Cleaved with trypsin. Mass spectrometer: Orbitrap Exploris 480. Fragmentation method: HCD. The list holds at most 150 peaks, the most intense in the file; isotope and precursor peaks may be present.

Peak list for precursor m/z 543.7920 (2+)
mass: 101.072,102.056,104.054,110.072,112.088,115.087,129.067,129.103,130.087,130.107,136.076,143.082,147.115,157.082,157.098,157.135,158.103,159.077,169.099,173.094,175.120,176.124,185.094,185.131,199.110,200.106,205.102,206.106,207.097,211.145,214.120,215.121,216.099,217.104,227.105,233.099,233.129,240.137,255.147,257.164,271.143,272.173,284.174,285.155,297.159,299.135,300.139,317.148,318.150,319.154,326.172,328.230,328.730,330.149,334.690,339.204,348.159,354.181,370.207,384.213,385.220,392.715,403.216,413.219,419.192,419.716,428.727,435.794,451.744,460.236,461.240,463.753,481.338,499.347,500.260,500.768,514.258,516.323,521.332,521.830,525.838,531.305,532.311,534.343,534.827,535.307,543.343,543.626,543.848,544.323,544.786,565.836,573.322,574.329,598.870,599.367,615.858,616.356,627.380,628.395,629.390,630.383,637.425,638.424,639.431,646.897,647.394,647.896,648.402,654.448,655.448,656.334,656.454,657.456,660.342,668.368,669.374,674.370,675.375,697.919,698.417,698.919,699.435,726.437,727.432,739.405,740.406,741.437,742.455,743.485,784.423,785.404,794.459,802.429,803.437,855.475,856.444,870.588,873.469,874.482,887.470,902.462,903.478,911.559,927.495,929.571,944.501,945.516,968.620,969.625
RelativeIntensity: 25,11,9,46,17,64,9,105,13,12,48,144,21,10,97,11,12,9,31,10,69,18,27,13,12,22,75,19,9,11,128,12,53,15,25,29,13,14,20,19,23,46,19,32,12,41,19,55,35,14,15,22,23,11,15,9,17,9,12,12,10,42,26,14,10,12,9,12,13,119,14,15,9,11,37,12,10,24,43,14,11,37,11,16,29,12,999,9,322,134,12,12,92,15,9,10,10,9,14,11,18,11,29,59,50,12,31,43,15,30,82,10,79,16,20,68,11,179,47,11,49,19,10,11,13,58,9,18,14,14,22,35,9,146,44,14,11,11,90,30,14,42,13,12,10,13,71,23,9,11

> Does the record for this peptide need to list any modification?
Nope.

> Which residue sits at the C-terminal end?
Arginine (R).

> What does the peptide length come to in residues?
The peptide has 11 residues.

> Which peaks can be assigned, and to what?
101.07 [imm. Q] | 104.05 [imm. M] | 112.09 [imm. R-NH3] | 115.09 [a2] | 143.08 [b2] | 175.12 [y1] | 176.12 [y1 iso1] | 214.12 [b3] | 215.12 [b3 iso1] | 255.15 [y2-NH3] | 257.16 [a4] | 271.14 [int. AAQ] | 272.17 [y2] | 285.16 [b4] | 385.22 [a5] | 392.72 [y7-H2O^2] | 403.22 [y3] | 413.22 [b5] | 428.73 [y8-NH3^2] | 460.24 [y4] | 461.24 [y4 iso1] | 463.75 [y9-H2O^2] | 573.32 [y5] | 574.33 [y5 iso1] | 674.37 [y6] | 675.38 [y6 iso1] | 784.42 [y7-H2O] | 785.40 [y7-NH3] | 802.43 [y7] | 803.44 [y7 iso1] | 856.44 [y8-NH3] | 873.47 [y8] | 944.50 [y9]

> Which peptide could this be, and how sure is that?
1) AAAAQTLGMPR: 99%
Likely interfering peptide: SPYAHAWVR, 2+, precursor 543.78. Ions: 185.09 [b2] | 348.16 [b3] | 419.19 [b4] | 531.31 [y4] | 668.37 [y5] | 739.41 [y6]